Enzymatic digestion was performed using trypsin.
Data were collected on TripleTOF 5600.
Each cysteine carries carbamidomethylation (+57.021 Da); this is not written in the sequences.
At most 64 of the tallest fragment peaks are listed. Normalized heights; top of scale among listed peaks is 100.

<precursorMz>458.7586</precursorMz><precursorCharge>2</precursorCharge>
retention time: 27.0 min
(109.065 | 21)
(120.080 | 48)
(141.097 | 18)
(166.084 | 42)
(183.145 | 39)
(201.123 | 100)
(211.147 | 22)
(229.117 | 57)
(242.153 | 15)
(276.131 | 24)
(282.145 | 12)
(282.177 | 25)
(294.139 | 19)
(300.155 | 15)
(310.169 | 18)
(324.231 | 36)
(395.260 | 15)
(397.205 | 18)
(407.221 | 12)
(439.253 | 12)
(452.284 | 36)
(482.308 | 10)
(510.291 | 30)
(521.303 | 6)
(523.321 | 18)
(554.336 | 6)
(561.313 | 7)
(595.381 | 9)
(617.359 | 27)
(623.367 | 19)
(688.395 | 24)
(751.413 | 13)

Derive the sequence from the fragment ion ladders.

The precursor at m/z 458.7586, charge 2+, has a neutral mass of 915.503 Da.

y ladder, starting at 19.018 for water plus a proton, read from the C-terminus:
y1 166.084: +147.066 = F
y2 294.139: +128.055 = Q
y3 407.221: +113.082 = L/I
y5 617.359: +210.138 = perhaps L/I + P (order unknown)
y6 688.395: +71.036 = A
Going from the last y ion to the whole peptide (MH+): 228.11 = perhaps D + L/I, or E + V (order unknown)

From the N-terminus, the b series, with one proton (1.007) as its origin:
b2 229.117: +228.110 = perhaps D + L/I, or E + V, or M + P (order unknown)
b3 300.155: +71.038 = A
b4 397.205: +97.050 = P
b5 510.291: +113.086 = L/I
b6 623.367: +113.076 = L/I
b7 751.413: +128.046 = Q
Remaining mass between the last b ion and MH+ - H2O: 147.09 = F

From these steps alone: [gap 228.110]APLLQF. Read L as L or I.

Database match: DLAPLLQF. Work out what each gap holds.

228.110 = DL (calculated 228.111)
The peptide's calculated mass is 915.507 Da.

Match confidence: 99%
Fragment annotation:
  201.12 a2
  229.12 b2
  120.08 imm. F
  166.08 y1
  452.28 internal PLLQ
  510.29 b5
  617.36 y5
  282.18 internal LAP
  276.13 y2-18
  688.40 y6
  623.37 b6
  294.14 y2
  397.21 b4
  395.26 internal LAPL
  300.16 b3
  751.41 b7
  282.15 b3-18
  407.22 y3
  595.38 a6